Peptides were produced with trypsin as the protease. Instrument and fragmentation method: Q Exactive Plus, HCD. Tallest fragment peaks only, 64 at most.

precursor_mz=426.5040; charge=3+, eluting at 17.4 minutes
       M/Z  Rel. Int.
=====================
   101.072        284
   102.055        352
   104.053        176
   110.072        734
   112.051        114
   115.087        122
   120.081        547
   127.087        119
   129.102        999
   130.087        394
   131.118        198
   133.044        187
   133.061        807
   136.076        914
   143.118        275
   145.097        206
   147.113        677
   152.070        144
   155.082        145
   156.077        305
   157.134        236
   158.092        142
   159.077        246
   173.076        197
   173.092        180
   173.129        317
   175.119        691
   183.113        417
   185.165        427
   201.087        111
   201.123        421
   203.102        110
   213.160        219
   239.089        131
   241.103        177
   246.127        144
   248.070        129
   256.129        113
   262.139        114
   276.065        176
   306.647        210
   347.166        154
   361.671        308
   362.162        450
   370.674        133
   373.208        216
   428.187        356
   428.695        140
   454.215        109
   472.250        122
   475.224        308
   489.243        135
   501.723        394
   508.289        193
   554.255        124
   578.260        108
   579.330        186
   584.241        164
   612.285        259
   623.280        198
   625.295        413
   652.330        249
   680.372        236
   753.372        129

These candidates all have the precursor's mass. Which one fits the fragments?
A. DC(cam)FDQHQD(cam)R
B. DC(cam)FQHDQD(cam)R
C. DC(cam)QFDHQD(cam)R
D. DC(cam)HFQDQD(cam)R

A, sequence DC(cam)FDQHQD(cam)R. Looking at matched b and y ions, we get 9 for A, 6 for B, 7 for C and 5 for D.

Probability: 90%
Assigned peaks:
imm(H): 110.07
y1: 175.12
imm(F): 120.08
y5-NH3(2+): 362.16
y7(2+): 501.72
y6(2+): 428.19
y5-H2O(2+): 361.67
y3: 475.22
imm(Q): 101.07
y4: 612.29
y4(2+): 306.65
imm(C(cam)): 133.04
b2: 276.07
y2: 347.17
y1-NH3: 158.09
y5(2+): 370.67
a2: 248.07